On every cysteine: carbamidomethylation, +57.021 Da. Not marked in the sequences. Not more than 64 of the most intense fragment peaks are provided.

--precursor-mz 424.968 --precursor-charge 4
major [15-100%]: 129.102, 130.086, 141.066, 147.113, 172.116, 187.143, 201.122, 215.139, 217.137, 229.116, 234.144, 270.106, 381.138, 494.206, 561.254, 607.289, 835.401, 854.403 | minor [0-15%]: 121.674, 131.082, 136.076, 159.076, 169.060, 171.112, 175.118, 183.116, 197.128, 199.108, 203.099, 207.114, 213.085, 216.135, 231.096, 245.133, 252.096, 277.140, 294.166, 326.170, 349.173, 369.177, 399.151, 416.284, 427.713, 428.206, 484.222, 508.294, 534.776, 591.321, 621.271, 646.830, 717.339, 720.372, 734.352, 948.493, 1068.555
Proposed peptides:
#1 VEGTEITLHRPN[Deamidated]DSK (95%)
Modifications: deamidation on N12
Monoisotopic mass: 1695.8428 Da
From protein: Large ribosomal subunit protein uL6 (rplF, Q97SU7)
Residues: 45-59
Precursor neutral mass: 1695.843 Da
Peak annotations: 129.102 y1-H2O | 130.086 y1-NH3 | 147.113 y1 | 201.122 a2 | 216.135 y2-H2O | 229.116 b2 | 234.144 y2 | 349.173 y3 | 369.177 b4-H2O | 427.713 y7^2+ | 534.776 y9^2+ | 561.254 y5 | 591.321 y10^2+ | 646.830 y11-H2O^2+ | 717.339 y6 | 854.403 y7 | 1068.555 y9

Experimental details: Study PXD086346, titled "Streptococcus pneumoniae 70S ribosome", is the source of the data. Taxonomy: Streptococcus pneumoniae TIGR4. Conditions of this sample: strain: TIGR4; material: purified 70S ribosome; genotype: wild type; extract: in-gel trypsin digest, three gel slices. Enzymatic digestion was performed using trypsin. Recorded on Q Exactive HF.